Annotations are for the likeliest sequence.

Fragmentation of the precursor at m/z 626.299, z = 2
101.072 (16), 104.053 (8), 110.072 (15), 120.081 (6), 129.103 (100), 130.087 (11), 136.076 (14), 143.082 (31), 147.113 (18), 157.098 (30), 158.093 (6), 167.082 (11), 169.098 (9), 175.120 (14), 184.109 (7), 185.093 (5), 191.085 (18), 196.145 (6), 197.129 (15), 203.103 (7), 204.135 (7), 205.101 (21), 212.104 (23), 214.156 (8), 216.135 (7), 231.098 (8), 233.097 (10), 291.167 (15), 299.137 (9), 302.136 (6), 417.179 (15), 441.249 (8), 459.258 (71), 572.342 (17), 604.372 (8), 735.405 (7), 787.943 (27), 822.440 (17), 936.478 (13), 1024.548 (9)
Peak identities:
147.113: y1 +K
204.135: y2 +G
291.167: y3 +S
459.258: y5 +PA
572.342: y6 +L
735.405: y7 +Y
822.440: y8 +S
936.478: y9 +N
129.103: y1-H2O
130.087: y1-NH3
441.249: y5-H2O
191.085: a2
299.137: internal PNS
104.053: Imm-M
136.076: Imm-Y
Proposed sequence: SMPNSYLPASGK (85%)
Modified residues: none; Formula: C54H86N14O18S; Monoisotopic mass: 1250.5965 Da; Cleavages seen: 8 of 11; Protein match: Squalene monooxygenase (NCU08280, Q7S8B3); Position in protein: 335-346; Taxon: Neurospora crassa; Precursor neutral mass: 1250.583 Da

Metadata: The sample was taken from Neurospora crassa. Recorded for this sample: strain: FGSC 2489; genotype: wild type; medium: Vogel's salts, pre-grown on 2% sucrose; treatment: D-xylose; dose: 2 mM; time: 2 minute. The enzyme used for digestion was trypsin. Instrument for these spectra: Q Exactive.